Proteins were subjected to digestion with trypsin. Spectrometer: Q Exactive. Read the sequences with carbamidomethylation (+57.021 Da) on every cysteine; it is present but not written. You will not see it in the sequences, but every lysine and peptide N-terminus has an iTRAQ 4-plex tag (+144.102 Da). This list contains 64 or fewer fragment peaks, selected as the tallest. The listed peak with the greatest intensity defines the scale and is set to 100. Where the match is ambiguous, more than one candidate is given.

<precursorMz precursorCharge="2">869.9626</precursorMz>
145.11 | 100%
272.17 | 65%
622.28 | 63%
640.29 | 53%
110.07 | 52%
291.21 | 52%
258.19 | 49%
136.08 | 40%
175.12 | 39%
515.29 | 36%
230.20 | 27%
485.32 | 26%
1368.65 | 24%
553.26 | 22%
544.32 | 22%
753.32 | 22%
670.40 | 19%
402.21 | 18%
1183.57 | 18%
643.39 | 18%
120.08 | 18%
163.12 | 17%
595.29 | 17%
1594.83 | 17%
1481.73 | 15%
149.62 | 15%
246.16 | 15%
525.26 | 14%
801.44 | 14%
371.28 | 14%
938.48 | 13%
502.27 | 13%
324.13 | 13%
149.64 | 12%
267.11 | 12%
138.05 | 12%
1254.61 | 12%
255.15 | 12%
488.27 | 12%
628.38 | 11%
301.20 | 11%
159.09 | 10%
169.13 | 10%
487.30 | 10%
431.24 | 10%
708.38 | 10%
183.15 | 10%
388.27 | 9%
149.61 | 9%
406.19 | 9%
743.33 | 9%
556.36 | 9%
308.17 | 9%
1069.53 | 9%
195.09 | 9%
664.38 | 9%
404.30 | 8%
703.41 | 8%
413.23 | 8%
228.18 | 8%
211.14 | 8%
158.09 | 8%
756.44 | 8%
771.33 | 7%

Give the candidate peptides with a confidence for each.
LINANMMVLGHEPR
P(correct): 0.99

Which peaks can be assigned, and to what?
m/z 110.07: immonium H
m/z 145.11: cleaved tag
m/z 158.09: y1-NH3
m/z 175.12: y1
m/z 230.20: a1
m/z 255.15: y2-NH3
m/z 258.19: b1
m/z 272.17: y2
m/z 308.17: int LGH
m/z 324.13: int GHE
m/z 371.28: b2
m/z 485.32: b3
m/z 556.36: b4
m/z 595.29: y5
m/z 670.40: b5
m/z 708.38: y6
m/z 801.44: b6
m/z 938.48: y8
m/z 1069.53: y9
m/z 1183.57: y10
m/z 1254.61: y11
m/z 1368.65: y12
m/z 1481.73: y13

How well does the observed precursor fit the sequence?
m/z (calc) = 869.9643; error = -1.9 ppm.

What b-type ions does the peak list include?
b1, b2, b3, b4, b5 and b6.

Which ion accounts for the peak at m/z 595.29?
The ion observed at m/z 595.29 is y5. It represents the last 5 residues (GHEPR), charge 1+.